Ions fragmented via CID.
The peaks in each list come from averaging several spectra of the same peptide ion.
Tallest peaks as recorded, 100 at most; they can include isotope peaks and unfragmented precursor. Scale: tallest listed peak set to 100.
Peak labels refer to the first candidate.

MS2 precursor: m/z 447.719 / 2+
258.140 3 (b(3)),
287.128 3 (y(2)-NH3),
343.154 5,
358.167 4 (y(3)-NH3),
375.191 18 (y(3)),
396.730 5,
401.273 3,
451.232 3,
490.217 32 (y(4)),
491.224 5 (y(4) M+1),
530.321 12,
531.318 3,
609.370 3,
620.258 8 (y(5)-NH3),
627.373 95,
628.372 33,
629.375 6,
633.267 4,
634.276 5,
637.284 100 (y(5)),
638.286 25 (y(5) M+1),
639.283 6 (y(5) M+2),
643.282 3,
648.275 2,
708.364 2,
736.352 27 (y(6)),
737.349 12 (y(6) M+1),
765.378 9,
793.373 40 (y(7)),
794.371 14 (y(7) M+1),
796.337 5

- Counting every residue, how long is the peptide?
  8 residues.

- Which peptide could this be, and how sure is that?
  * TGVFDAER [0.99]

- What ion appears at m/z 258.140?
  That's b(3) at m/z 258.140, in other words the first 3 residues (TGV), charge 1+.

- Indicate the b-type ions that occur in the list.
  b3.